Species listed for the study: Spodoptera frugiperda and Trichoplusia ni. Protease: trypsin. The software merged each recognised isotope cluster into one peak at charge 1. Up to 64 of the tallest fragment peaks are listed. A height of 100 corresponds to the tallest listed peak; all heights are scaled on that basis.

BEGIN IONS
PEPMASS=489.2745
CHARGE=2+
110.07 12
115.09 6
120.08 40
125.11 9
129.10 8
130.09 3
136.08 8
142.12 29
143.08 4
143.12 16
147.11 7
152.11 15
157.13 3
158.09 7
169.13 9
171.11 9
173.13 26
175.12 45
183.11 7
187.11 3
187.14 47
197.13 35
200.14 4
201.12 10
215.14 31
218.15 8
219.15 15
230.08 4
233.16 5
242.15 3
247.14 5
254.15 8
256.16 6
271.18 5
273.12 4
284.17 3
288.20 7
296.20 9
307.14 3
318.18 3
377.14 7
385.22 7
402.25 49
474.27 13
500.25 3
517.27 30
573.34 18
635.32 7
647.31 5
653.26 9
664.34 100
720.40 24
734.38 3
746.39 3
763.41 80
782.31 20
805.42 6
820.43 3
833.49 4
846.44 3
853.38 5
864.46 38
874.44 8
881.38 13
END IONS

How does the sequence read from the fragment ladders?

Precursor: m/z 489.2745; charge: 2+; neutral mass: 976.534 Da.

Beginning at water plus a proton (19.018), read the y ions from the C-terminus:
y1 175.12: +156.10 = R
y2 288.20: +113.08 = L/I
y3 402.25: +114.05 = N
y4 517.27: +115.02 = D
y5 664.34: +147.07 = F
y6 763.41: +99.07 = V
y7 864.46: +101.05 = T
Remainder from the last y ion to MH+: 113.08 = L/I

The matched peptide reads LTVFDNLR and has a calculated mass of 976.534 Da. The masses do not tell L from I, so that choice is not read from the ladders.

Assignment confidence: 99%
Marked peaks:
175.12  y1
288.20  y2
402.25  y3
517.27  y4
664.34  y5
763.41  y6
864.46  y7
215.14  b2
158.09  y1-17
271.18  y2-17
385.22  y3-17
500.25  y4-17
647.31  y5-17
746.39  y6-17
846.44  y7-18
197.13  b2-18
296.20  b3-18
187.14  a2
173.13  int TV-28
183.11  int TV-18
201.12  int TV
219.15  int VF-28
230.08  int DN
247.14  int VF
377.14  int FDN
120.08  Imm-F